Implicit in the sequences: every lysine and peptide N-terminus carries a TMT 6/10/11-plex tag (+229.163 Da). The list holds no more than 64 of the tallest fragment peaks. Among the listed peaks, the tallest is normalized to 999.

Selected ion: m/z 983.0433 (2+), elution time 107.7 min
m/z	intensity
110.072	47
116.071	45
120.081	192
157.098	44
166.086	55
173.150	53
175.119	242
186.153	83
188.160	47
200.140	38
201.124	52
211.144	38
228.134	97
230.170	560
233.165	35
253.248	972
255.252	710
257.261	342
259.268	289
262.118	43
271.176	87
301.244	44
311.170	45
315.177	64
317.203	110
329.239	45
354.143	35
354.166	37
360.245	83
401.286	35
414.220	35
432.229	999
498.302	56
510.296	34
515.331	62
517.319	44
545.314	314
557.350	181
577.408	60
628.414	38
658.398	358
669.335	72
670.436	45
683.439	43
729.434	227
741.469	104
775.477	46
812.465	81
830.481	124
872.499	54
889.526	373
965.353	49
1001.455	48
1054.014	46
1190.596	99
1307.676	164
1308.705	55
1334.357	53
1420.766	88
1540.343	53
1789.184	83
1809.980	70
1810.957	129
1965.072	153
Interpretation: SDILATMDNFLNLLR 0.99
Elemental formula: C84[13C]4H146N21[15N]O26S
Monoisotopic mass: 1964.0604 Da
From protein: Pullulanase 1 (KIW84_064685, A0A9D4WD95)
Location: 815-829
Protein's organism: Pisum sativum
Precursor neutral mass: 1964.072 Da
Order not shown by the fragments: M7-D8
Labelled peaks:
m/z 120.08: F immonium
m/z 175.12: y1
m/z 200.14: LN-CO internal
m/z 228.13: LN internal
m/z 230.17: whole tag
m/z 262.12: NF internal
m/z 271.18: y2-NH3
m/z 317.20: b1
m/z 401.29: y3
m/z 414.22: b2-H2O
m/z 432.23: b2
m/z 498.30: y4-NH3
m/z 515.33: y4
m/z 517.32: a3
m/z 545.31: b3
m/z 628.41: y5
m/z 658.40: b4
m/z 729.43: b5
m/z 775.48: y6
m/z 812.47: b6-H2O
m/z 830.48: b6
m/z 872.50: y7-NH3
m/z 889.53: y7
m/z 1190.60: b9
m/z 1307.68: y11
m/z 1420.77: y12
m/z 1965.07: precursor

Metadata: The sample was sourced from Lathyrus oleraceus subsp. oleraceus. Sample details: material: seed protein isolate. Protease used: trypsin. Source instrument: Q Exactive.